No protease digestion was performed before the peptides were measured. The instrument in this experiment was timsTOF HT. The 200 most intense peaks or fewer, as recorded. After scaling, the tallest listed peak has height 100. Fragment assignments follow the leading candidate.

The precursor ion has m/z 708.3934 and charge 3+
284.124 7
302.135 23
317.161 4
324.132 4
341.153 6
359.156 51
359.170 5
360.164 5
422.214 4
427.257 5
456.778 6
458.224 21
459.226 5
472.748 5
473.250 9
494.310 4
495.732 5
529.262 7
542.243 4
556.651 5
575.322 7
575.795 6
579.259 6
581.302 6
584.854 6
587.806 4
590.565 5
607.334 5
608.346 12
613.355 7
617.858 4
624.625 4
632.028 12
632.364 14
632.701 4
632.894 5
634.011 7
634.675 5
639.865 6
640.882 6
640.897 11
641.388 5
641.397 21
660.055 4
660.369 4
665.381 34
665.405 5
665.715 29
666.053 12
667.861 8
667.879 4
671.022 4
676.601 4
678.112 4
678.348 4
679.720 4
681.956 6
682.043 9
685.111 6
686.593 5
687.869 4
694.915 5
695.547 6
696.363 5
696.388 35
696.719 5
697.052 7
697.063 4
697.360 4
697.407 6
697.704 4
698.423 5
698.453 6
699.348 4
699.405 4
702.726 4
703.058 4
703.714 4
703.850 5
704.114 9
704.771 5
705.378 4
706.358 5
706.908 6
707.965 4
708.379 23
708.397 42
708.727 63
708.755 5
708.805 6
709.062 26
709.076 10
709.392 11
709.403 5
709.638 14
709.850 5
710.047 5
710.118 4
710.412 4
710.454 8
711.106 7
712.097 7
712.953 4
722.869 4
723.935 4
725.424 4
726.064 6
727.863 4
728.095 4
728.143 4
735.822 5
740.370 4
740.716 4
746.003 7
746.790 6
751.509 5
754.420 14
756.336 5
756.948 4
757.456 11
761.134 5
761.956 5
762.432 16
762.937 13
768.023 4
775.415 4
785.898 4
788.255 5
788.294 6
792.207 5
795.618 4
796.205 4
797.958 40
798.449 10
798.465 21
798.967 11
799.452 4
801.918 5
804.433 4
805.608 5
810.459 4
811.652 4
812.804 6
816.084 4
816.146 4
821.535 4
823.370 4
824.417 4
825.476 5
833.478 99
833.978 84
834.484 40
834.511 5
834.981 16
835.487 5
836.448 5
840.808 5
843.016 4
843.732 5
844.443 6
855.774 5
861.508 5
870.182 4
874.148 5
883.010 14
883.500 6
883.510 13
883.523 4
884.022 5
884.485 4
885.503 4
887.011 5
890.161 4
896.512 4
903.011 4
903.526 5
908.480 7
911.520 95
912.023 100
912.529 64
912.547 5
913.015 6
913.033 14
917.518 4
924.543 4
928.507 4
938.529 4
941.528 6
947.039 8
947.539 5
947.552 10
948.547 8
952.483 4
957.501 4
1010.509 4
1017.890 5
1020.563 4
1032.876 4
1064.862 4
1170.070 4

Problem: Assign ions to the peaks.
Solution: [(473.250, "y4"), (640.897, "y11++"), (762.432, "y13++"), (797.958, "y14++"), (833.478, "y15++"), (883.010, "y16++"), (911.520, "y17++"), (947.039, "y18++"), (665.381, "y19+++"), (302.135, "b3"), (359.156, "b4"), (458.224, "b5"), (529.262, "b6"), (798.449, "y7-NH3"), (903.011, "y17-NH3++"), (938.529, "y18-NH3++"), (284.124, "b3-H2O"), (708.397, "precursor+++"), (459.226, "b5 13C"), (665.715, "y19+++ 13C"), (666.053, "y19+++ 13C2"), (708.727, "precursor+++ 13C"), (709.062, "precursor+++ 13C2"), (709.392, "precursor+++ 13C3"), (762.937, "y13++ 13C"), (798.465, "y14++ 13C"), (798.967, "y14++ 13C2"), (799.452, "y7-NH3 13C"), (833.978, "y15++ 13C"), (834.484, "y15++ 13C2"), (834.981, "y15++ 13C3"), (883.510, "y16++ 13C"), (912.023, "y17++ 13C"), (912.529, "y17++ 13C2"), (913.033, "y17++ 13C3"), (947.539, "y18++ 13C")]

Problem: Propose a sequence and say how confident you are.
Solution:
1. [+42.0106]-STAGVAAQDIRVPLKTGFLH (high, 99%)